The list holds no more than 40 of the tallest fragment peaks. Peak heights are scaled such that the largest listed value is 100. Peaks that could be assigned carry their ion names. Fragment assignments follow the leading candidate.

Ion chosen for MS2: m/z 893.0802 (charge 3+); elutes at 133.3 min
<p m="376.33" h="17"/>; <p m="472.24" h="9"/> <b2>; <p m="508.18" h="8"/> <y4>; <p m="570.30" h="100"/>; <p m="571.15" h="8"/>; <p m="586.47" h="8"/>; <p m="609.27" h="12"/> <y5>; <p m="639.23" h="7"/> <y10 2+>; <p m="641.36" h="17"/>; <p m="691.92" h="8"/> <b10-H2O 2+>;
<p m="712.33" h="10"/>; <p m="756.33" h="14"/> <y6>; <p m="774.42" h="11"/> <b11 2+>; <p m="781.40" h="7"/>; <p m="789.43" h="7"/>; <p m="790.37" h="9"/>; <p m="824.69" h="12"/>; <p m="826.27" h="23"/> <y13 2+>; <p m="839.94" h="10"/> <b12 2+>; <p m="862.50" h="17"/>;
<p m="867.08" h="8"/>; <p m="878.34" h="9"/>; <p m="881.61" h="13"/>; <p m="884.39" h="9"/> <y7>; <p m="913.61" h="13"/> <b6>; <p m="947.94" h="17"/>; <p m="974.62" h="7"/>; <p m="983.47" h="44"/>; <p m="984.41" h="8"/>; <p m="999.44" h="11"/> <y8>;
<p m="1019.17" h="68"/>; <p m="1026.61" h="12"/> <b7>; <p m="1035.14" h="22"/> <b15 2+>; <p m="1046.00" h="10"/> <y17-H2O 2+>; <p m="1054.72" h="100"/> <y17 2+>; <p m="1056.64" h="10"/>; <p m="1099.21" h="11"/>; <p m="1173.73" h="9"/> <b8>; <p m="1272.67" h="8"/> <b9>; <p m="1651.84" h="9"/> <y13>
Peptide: (tmt)-QNPENTIFVQM(ox)MDQFTSMDR [80%]; (tmt)-QNPENTIFVQMM(ox)DQFTSMDR [20%]
Same sequence; the site is what is uncertain.
Species: Paratrimastix pyriformis
Observed mass: 2676.219 Da

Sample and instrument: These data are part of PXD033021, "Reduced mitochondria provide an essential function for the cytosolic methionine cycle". Species sampled: Paratrimastix pyriformis. Recorded for this sample: material: cells; tmt channels: differential centrifugation subcellular fractions (LOPIT). The enzyme used for digestion was trypsin. The peptide ions were fragmented by CID; the mass spectrometer was Orbitrap Fusion. Fragments were measured at unit resolution, so match them within 0.5 m/z.